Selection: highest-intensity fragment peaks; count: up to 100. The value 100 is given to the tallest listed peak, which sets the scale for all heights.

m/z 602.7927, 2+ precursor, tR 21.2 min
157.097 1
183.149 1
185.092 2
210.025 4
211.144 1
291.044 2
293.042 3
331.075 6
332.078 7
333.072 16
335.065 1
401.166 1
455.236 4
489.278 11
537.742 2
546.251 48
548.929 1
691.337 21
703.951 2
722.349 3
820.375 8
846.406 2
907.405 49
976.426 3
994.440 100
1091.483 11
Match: IPSSESDSLNR
Conf.: almost certain, 99%
Mods: none | Chemical formula: C48H81N15O21 | Calculated monoisotopic mass: 1203.5731 Da | Precursor mass error: -1.9 ppm | Bonds covered: 6 of 10
Peak labels:
int(PS-CO)	157.097
a2	183.149
int(PS)	185.092
b2	211.144
int(PSSE)	401.166
y4	489.278
y10-NH3^2	537.742
y10^2	546.251
y6	691.337
y7	820.375
y8	907.405
y9-H2O	976.426
y9	994.440
y10	1091.483

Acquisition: The sample was digested using trypsin. Mass spectrometer used: Q Exactive.